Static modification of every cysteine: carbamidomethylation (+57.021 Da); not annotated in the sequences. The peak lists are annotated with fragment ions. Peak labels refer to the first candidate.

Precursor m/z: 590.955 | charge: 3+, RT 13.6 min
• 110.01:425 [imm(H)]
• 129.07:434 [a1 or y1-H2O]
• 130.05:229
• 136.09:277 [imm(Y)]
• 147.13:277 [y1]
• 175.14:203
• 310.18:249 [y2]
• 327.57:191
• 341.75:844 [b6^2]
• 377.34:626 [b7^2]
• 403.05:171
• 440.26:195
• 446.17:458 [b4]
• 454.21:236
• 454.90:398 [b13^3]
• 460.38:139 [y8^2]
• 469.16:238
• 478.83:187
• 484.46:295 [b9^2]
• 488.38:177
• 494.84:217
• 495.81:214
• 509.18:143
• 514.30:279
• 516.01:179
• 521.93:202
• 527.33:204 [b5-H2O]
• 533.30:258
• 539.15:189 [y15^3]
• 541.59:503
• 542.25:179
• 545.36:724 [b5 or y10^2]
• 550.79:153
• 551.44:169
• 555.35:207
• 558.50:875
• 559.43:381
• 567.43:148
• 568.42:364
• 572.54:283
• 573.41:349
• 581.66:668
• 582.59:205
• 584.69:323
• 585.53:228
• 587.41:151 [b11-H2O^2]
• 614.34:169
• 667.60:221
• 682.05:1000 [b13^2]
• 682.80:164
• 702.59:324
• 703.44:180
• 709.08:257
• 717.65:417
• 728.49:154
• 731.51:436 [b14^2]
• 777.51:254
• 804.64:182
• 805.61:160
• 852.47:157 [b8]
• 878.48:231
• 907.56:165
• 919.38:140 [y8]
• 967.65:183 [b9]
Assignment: RSSDVHAVDHSGNVYK
Confidence in the match: 0.99
Formula: C74H115N25O26
Monoisotopic mass: 1769.8445 Da
Bond coverage: 9 of 15
Observed mass: 1769.843 Da
Residues whose order the peaks leave open: S2-D4, V5-H6, H10-N13

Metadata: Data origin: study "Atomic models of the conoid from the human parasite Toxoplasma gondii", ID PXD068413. In terms of species, the sample is from Toxoplasma gondii. The proteins were cleaved with trypsin. Instrument: Orbitrap Eclipse. The fragment scans are low resolution (about ±0.5 m/z).